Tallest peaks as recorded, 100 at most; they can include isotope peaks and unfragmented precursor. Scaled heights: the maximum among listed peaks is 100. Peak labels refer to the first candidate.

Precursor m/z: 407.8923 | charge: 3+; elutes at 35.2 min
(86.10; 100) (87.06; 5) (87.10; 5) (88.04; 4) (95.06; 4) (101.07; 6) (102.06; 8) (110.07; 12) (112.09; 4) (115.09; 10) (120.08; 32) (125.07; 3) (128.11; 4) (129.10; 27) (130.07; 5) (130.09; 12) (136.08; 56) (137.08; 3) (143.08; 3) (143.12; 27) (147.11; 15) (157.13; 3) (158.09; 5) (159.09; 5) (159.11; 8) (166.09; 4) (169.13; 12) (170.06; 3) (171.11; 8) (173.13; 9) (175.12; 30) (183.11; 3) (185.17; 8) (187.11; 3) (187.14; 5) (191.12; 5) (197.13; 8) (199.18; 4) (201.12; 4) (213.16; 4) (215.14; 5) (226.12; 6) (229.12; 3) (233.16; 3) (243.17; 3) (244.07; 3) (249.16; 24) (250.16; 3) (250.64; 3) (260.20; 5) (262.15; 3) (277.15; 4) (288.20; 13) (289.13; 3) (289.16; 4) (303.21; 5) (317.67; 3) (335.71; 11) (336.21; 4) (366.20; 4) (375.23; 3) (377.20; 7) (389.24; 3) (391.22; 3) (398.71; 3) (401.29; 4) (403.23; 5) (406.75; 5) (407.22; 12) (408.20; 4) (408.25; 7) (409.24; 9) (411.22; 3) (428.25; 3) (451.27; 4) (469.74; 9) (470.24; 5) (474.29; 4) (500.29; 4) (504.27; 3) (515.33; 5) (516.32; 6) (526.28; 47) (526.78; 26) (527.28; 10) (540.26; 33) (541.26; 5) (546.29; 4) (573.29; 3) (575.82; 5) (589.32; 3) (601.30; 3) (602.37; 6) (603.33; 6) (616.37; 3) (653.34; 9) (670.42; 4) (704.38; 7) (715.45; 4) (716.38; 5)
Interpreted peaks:
175.12 y1 +R
451.27 y3 +LY
469.74 y7 2+
526.28 y8 2+ +L
575.82 y9 2+ +V
171.11 b2 +AV
158.09 y1-NH3
704.38 y5-H2O
377.20 b7-H2O 2+
143.12 a2
86.10 L/I immonium
88.04 D immonium
102.06 E immonium
112.09 R-NH3 immonium
136.08 Y immonium
87.10 L/I immonium 13C
137.08 Y immonium 13C
470.24 y7 2+ 13C
526.78 y8 2+ 13C
527.28 y8 2+ 13C2
Candidates, best first:
* AVLSERDLYR: 98%
PTMs: none; Chemical formula: C53H88N16O17; Theoretical neutral mass: 1220.6513 Da; Precursor error: +3.1 ppm; Share of listed intensity explained: 42%; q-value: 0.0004

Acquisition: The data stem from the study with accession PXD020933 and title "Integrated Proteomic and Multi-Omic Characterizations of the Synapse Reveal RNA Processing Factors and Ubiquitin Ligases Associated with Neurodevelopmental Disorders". Species listed for the study: Homo sapiens and Mus musculus. Recorded for this sample: strain: hiPSC-derived induced neurons; material: induced neurons; time: 3 weeks; extract: postsynaptic density fraction. Protein cleavage by trypsin. Mass spectrometer Q Exactive, fragmentation HCD.